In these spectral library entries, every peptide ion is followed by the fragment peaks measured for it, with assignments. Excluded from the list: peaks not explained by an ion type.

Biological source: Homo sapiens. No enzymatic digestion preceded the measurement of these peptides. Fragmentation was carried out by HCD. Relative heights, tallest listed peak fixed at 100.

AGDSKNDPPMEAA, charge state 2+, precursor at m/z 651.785
102.055 26 imm(E)
129.066 18 b_2
161.093 41 y_2
201.105 17 int PM-CO
216.134 10 int SK
229.101 17 int PM
244.093 19 b_3
326.154 12 int PPM
331.125 12 b_4
344.649 11 b_7²⁺
358.145 28 int PME
393.176 23 b_8²⁺
429.182 13 int PMEA
441.702 26 b_9²⁺
455.199 32 int PPME
518.231 10 y_5
556.232 14 b_6-NH3
615.285 32 y_6
670.283 22 b_7-H2O
688.291 100 b_7
785.344 80 b_8
1013.440 20 b_10
Probability: 99%

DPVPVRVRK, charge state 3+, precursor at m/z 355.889
129.102 10 y_1-H2O
303.212 9 y_2
329.229 13 y_5²⁺
350.213 5 p-NH3³⁺
369.243 20 y_6-NH3²⁺
377.756 100 y_6²⁺
402.282 6 y_3
737.483 4 y_6-NH3
Probability: 98%

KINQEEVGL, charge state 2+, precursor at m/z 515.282
101.071 10 imm(Q)
102.055 29 imm(E)
132.102 100 y_1
171.114 14 y_2-H2O
189.123 78 y_2
307.164 5 b_5²⁺
339.207 5 b_3-NH3
356.231 11 b_3
372.151 19 int NQE
467.265 12 b_4-NH3
484.290 15 b_4
501.195 20 int NQEE
613.325 23 b_5
724.351 5 b_6-H2O
725.351 14 b_6-NH3
742.374 48 b_6
841.447 8 b_7
Probability: 99%